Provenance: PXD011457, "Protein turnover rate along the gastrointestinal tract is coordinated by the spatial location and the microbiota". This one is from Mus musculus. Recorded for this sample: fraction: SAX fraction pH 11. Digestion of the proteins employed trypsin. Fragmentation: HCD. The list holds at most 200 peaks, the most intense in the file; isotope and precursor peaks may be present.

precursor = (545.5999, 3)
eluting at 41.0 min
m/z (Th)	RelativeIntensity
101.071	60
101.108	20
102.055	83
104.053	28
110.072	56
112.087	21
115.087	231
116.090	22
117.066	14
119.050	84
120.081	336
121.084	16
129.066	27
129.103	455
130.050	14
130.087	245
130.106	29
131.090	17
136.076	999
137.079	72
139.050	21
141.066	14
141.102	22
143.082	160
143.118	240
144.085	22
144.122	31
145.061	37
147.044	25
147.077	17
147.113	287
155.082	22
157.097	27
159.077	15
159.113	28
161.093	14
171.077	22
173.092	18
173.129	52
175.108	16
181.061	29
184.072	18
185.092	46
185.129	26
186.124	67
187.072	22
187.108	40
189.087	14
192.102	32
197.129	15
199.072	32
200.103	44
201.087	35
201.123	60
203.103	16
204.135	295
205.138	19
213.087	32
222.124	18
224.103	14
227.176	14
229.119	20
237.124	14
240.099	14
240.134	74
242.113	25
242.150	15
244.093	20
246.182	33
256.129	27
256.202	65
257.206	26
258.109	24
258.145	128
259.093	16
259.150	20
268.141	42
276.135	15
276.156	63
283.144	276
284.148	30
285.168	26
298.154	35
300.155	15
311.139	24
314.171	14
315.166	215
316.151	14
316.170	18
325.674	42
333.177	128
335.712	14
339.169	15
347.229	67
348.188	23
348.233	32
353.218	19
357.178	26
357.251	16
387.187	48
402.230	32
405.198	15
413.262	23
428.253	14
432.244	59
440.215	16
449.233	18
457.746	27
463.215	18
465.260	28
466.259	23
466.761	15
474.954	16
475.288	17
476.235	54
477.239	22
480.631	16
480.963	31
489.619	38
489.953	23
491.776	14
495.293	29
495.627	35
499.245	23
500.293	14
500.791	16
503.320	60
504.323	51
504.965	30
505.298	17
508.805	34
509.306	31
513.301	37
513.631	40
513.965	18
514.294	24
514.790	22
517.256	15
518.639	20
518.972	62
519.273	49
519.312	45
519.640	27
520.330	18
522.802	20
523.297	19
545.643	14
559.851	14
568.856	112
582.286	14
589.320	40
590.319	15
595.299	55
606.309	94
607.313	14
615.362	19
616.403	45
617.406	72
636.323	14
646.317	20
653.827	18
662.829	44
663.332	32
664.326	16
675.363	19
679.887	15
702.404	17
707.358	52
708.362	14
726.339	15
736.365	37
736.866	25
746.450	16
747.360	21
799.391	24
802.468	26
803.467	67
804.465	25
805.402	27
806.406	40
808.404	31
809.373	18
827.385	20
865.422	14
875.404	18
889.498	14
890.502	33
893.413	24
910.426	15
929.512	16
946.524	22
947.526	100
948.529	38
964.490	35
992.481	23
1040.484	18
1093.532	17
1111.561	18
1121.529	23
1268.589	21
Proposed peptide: YFQRMTTTSSVEGK
Assignment confidence: near certain, 99%
Mods: none; Elemental formula: C70H111N19O24S; Calculated mass: 1633.7770 Da; Precursor mass error: +0.5 ppm; Backbone bonds with an ion: 12 of 13; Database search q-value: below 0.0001; Precursor neutral mass: 1633.778 Da
Identified fragments: Q immonium 101.071 | K immonium 101.108 | E immonium 102.055 | M immonium 104.053 | R-NH3 immonium 112.087 | F immonium 120.081 | F immonium isotope 121.084 | y1-H2O 129.103 | y1-NH3 130.087 | y1-H2O isotope 130.106 | y1-NH3 isotope 131.090 | Y immonium 136.076 | Y immonium isotope 137.079 | y1 147.113 | internal EG-CO 159.077 | internal TS-CO 161.093 | internal TS-H2O 171.077 | internal TT-CO 175.108 | internal TT-H2O 185.092 | y2-H2O 186.124 | internal EG 187.072 | y2-NH3 187.108 | internal TS 189.087 | internal VE-CO 201.123 | internal TT 203.103 | y2 204.135 | y2 isotope 205.138 | internal VE 229.119 | internal FQ 276.135 | a2 283.144 | a2 isotope 284.148 | internal QR 285.168 | b4++ 298.154 | b2 311.139 | y3-H2O 315.166 | y3-NH3 316.151 | y3-H2O isotope 316.170 | y3 333.177 | y4 432.244 | internal QRMT 517.256 | y5 519.273 | b4 595.299 | y6 606.309 | y6 isotope 607.313 | y12-H2O++ 653.827 | y12++ 662.829 | y12++ isotope 663.332 | y7 707.358 | y7 isotope 708.362 | b5 726.339 | y13++ 736.365 | y13++ isotope 736.866 | a6 799.391 | y8 808.404 | b6-H2O 809.373 | b6 827.385 | b7-H2O 910.426 | y10 1040.484
Likely co-fragmented peptide: AAGSGELGVTVK, charge 2, m/z 544.80; its peaks: b2 143.082 | b3 200.103 | y2 246.182 | y3 347.229 | y5 503.320 | y6 616.403 | y8 802.468 | y9 889.498 | y10 946.524